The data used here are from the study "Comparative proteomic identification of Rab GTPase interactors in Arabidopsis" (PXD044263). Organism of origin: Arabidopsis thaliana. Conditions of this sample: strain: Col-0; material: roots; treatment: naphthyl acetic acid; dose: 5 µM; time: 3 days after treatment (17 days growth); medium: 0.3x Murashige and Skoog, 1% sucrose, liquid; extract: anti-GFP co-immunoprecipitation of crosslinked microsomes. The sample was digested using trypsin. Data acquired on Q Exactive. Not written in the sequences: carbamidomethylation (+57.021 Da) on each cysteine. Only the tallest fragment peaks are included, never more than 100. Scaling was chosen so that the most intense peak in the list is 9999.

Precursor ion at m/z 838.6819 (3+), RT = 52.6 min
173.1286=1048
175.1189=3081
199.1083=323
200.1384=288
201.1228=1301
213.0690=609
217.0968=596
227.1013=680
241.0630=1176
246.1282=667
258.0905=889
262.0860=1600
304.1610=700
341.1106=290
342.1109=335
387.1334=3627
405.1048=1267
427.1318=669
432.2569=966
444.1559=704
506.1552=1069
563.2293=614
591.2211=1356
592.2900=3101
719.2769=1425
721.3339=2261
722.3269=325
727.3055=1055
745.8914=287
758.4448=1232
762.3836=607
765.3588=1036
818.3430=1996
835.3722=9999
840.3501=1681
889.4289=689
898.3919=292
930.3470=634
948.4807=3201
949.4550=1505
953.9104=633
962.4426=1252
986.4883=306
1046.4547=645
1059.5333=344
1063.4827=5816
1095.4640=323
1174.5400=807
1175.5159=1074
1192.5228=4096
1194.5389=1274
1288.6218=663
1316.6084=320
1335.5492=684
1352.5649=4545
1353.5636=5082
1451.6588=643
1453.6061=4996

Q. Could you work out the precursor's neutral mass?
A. Neutral mass = 3 × (m/z − 1.00728) = 2513.024 Da.

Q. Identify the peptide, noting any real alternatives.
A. CPEGFQGDGLTCEDINECKER
ID confidence: very strong

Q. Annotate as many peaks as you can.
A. 835.3722 y6, 1063.4827 y8, 1353.5636 y10 13C, 1453.6061 y11, 1352.5649 y10, 1192.5228 y9, 387.1334 b3, 592.2900 y4, 175.1189 y1, 721.3339 y5, 818.3430 y6-NH3, 262.0860 internal TC, 719.2769 b6, 591.2211 b5, 405.1048 internal CED, 506.1552 internal TCED, 727.3055 y11++, 432.2569 y3, 258.0905 b2, 444.1559 b4, 304.1610 y2, 227.1013 internal PE, 1046.4547 y8-NH3, 930.3470 b9-H2O, 563.2293 a5, 199.1083 internal PE-CO, 898.3919 y15++